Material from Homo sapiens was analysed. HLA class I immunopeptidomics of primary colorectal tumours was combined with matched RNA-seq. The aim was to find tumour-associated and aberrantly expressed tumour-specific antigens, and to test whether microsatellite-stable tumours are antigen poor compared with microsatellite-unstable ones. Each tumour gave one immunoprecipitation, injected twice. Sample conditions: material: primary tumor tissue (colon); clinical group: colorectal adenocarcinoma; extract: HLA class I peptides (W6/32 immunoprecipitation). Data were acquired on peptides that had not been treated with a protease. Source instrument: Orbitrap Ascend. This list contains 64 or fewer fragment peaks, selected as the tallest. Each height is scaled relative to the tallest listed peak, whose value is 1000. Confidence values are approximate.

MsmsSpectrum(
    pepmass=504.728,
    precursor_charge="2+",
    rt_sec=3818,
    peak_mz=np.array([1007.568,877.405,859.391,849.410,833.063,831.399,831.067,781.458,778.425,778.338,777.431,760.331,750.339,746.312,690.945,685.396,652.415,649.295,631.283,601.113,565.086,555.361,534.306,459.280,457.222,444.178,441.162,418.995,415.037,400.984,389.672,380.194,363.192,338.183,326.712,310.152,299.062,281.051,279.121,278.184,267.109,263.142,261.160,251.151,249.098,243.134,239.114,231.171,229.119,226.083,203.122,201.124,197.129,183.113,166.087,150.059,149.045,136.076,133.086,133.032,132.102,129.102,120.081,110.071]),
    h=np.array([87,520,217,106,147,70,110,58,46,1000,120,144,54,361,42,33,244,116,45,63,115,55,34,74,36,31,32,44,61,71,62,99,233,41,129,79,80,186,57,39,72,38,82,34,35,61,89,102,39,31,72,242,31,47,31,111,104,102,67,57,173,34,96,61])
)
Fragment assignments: immonium H at 110.071 | immonium F at 120.081 | y1 at 150.059 | b2 at 239.114 | y2 at 263.142 | b3 at 310.152 | b4 at 457.222 | b6 at 631.283 | b7 at 746.312 | a8 at 831.399 | b8 at 859.391
Ranking:
1) THAFSSDLM - 0.99
Modifications: none
Chemical formula: C43H65N11O15S
Share of listed intensity explained: 17%
Bonds covered: 6 of 8